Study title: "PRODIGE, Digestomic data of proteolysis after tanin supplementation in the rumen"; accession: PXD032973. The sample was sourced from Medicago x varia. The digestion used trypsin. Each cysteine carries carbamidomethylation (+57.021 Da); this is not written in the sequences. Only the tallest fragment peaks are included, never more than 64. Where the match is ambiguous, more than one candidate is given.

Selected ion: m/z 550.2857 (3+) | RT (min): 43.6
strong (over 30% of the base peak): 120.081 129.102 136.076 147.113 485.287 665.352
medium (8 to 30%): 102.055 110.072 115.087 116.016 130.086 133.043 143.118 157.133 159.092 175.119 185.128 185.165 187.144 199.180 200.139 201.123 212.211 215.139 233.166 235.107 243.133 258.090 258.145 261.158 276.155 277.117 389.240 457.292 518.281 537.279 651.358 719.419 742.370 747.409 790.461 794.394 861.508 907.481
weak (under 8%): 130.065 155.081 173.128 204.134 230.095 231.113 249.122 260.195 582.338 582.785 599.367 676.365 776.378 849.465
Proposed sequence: KGWIPCLEFELEK
Reliability: almost certain, 99%
Also possible: none
Chemical formula: C77H117N17O21S | Bond coverage: 9 of 12 | Neutral mass: 1647.835 Da | Order not shown by the fragments: K1-I4
Labelled peaks: 120.081 = Imm-F; 485.287 = b4; 129.102 = y1-H2O; 665.352 = y5; 147.113 = y1; 794.394 = y6; 742.370 = b6; 130.086 = y1-NH3; 907.481 = y7; 102.055 = Imm-E; 389.240 = y3; 133.043 = Imm-C(cam); 159.092 = Imm-W; 243.133 = int LE; 215.139 = int LE-CO; 276.155 = y2; 277.117 = int EF; 258.090 = int PC; 258.145 = y2-H2O; 457.292 = a4; 518.281 = y4; 230.095 = int PC-CO; 776.378 = y6-H2O; 582.785 = y9^2; 582.338 = b5; 249.122 = int EF-CO